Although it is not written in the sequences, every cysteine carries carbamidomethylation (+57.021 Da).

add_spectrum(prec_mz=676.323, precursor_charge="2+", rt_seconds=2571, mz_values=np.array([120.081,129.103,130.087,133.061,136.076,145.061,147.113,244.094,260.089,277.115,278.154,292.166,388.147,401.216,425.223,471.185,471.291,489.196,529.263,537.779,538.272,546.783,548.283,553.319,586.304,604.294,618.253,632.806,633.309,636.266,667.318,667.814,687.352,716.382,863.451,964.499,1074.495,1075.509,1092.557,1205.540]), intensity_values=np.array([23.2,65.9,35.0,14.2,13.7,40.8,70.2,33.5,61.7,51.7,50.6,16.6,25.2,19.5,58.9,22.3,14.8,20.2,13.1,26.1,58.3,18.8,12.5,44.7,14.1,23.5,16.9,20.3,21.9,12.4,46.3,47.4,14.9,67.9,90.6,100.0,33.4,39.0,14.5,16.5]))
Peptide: SGDQTFYKFMK 99%
Molecular formula: C62H90N14O18S
Calculated monoisotopic mass: 1350.6278 Da
Backbone bonds with an ion: 10 of 10
Organism: Homo sapiens
Order not shown by the fragments: none
Fragment matches: y_7 at 964.499, y_6 at 863.451, y_1 at 147.113, y_5 at 716.382, y_1-H2O at 129.103, b_3 at 260.089, y_3 at 425.223, y_8-NH3²⁺ at 538.272, y_2 at 278.154, p-NH3²⁺ at 667.814, p-H2O²⁺ at 667.318, y_4 at 553.319, b_2 at 145.061, y_1-NH3 at 130.087, internal DQ at 244.094, b_9 at 1074.495, y_8-H2O²⁺ at 537.779, b_4 at 388.147, y_9²⁺ at 604.294, imm F at 120.081, b_5-H2O at 471.185, y_10²⁺ iso1 at 633.309, y_10²⁺ at 632.806, b_5 at 489.196, y_8²⁺ at 546.783, b_6-H2O at 618.253, internal YK at 292.166, b_10 at 1205.540, y_8 at 1092.557, internal FYKF at 586.304, imm Y at 136.076, b_6 at 636.266

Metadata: Sample organism: Homo sapiens. Proteins were subjected to digestion with trypsin. Tandem mass spectra were obtained by HCD.